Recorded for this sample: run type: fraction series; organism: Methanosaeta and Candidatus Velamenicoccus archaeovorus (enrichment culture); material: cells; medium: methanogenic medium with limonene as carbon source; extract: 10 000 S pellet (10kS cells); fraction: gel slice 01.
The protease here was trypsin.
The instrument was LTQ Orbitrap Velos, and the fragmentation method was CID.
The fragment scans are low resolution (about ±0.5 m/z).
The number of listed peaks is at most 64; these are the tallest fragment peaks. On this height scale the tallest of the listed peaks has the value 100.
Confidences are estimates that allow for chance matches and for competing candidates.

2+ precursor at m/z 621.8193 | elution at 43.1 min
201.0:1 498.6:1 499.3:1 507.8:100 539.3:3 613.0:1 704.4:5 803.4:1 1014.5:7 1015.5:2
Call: DIPNVSEEALR
Chance of being right: 90%
Not ruled out: none close
Modifications: none; Formula: C52H87N15O20; Precursor mass error: -0.9 ppm; Matched intensity: 96%; Backbone bonds with an ion: 2 of 10; Measured neutral mass: 1241.624 Da; Order taken from the database: D1-I2, P3-V5, S6-R11
Fragment matches: 704.4 (y6) | 1014.5 (y9) | 507.8 (y9++) | 539.3 (b5) | 201.0 (a2) | 1015.5 (y9 isotope)